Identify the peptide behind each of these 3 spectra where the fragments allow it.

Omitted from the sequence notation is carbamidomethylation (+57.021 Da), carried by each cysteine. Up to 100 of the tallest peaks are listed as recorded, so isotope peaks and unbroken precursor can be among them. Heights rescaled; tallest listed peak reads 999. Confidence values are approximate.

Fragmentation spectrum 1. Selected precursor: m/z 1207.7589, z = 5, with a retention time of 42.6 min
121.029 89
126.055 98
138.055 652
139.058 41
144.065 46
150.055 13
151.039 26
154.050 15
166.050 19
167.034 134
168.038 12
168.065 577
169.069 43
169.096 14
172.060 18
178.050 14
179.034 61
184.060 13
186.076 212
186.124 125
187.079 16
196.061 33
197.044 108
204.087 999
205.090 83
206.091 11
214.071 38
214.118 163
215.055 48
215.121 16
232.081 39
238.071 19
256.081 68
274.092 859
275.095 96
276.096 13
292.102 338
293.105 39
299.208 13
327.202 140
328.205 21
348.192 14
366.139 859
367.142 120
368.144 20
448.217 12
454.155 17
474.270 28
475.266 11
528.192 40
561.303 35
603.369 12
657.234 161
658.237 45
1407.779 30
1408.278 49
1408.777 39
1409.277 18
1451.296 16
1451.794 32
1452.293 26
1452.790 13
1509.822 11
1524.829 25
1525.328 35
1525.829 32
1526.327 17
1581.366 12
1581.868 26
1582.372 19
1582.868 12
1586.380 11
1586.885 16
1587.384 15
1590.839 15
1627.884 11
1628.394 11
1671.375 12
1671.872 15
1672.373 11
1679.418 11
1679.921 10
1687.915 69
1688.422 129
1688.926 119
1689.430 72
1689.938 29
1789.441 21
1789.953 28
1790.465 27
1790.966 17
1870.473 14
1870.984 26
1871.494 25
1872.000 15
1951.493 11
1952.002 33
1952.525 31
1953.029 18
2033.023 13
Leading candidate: unidentified
Measured neutral mass: 6033.758 Da

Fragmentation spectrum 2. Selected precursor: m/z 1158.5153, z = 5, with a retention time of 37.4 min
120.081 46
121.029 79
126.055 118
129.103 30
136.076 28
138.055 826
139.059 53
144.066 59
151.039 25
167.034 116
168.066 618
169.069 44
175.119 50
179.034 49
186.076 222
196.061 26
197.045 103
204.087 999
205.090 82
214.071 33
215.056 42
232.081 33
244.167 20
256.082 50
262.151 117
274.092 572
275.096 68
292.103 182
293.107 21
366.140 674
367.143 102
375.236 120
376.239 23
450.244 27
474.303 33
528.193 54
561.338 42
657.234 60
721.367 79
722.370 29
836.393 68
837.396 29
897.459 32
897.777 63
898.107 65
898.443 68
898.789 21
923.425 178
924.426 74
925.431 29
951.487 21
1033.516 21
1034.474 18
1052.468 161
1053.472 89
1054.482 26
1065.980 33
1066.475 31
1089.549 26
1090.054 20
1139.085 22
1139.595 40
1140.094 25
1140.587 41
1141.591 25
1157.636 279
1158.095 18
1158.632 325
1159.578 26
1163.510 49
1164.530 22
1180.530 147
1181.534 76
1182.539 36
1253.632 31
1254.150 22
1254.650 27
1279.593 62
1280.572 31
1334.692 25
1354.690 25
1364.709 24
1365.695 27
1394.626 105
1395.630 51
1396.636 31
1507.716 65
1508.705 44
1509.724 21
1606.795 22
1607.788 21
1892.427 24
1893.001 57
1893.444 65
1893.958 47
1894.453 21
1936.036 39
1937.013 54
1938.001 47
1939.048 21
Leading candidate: no reliable match
Measured neutral mass: 5787.540 Da

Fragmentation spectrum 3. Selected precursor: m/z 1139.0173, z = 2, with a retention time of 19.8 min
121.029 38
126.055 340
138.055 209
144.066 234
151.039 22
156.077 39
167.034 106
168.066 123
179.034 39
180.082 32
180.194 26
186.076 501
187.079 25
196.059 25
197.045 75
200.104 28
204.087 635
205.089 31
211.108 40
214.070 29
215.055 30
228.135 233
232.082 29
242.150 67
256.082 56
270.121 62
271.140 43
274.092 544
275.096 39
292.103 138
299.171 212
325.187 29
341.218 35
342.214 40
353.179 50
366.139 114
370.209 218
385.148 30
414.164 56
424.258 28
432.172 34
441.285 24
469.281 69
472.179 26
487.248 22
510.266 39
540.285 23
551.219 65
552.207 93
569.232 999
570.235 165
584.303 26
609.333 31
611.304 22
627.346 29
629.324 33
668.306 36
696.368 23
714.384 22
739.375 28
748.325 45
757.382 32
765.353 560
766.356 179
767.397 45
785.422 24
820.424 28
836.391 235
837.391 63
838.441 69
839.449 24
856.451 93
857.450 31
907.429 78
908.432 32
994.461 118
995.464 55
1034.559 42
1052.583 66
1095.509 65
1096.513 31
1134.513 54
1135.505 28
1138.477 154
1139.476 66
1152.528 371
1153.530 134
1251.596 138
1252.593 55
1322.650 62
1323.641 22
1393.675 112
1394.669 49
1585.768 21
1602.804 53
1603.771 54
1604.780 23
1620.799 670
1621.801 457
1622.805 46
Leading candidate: VQAAVGTSAAPVPSDNH + O-linked sugar of composition HexNAc1Hex1NeuAc1 (+656.228 Da) (site open) (confidence 0.90)
Measured neutral mass: 2276.020 Da
Assigned peaks:
* 138.06 = ox HexNAc fragment
* 144.07 = ox HexNAc fragment
* 156.08 = y1
* 168.07 = ox HexNAc-2H2O
* 186.08 = ox HexNAc-H2O
* 187.08 = ox HexNAc-H2O M+1
* 200.10 = internal QA
* 204.09 = ox HexNAc
* 205.09 = ox HexNAc M+1
* 211.11 = b2-NH3
* 228.14 = b2
* 242.15 = internal AAV
* 270.12 = y2
* 271.14 = internal QAA
* 274.09 = ox NeuAc-H2O
* 275.10 = ox NeuAc-H2O M+1
* 292.10 = ox NeuAc
* 299.17 = b3
* 342.21 = a4
* 353.18 = b4-NH3
* 366.14 = ox HexHexNAc
* 370.21 = b4
* 385.15 = y3
* 414.16 = internal PSDN
* 441.29 = a5
* 469.28 = b5
* 472.18 = y4
* 551.22 = y5-H2O
* 552.21 = y5-NH3
* 569.23 = y5
* 570.24 = y5 M+1
* 609.33 = b7-H2O
* 627.35 = b7
* 668.31 = y6
* 696.37 = b8-H2O
* 714.38 = b8
* 748.33 = y7-NH3
* 765.35 = y7
* 766.36 = y7 M+1
* 785.42 = b9
* 836.39 = y8
* 837.39 = y8 M+1
* 838.44 = b10-H2O
* 839.45 = b10-H2O M+1
* 856.45 = b10
* 857.45 = b10 M+1
* 907.43 = y9
* 908.43 = y9 M+1
* 994.46 = y10
* 995.46 = y10 M+1
* 1034.56 = b12-H2O
* 1052.58 = b12
* 1095.51 = y11
* 1096.51 = y11 M+1
* 1134.51 = y12-H2O
* 1152.53 = y12
* 1153.53 = y12 M+1
* 1251.60 = y13
* 1252.59 = y13 M+1
* 1393.68 = y15
* 1394.67 = y15 M+1
* 1620.80 = Y0
* 1621.80 = Y0 M+1
* 1622.81 = Y0 M+2

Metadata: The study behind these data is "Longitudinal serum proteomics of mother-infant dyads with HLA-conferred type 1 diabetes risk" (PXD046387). The sample derives from Homo sapiens. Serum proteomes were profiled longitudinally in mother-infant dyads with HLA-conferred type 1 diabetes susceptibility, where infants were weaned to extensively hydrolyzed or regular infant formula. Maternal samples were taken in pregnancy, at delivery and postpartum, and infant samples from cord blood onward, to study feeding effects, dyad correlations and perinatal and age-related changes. Proteolysis was carried out with trypsin. Instrument used: Q Exactive HF. Fragmentation used: HCD.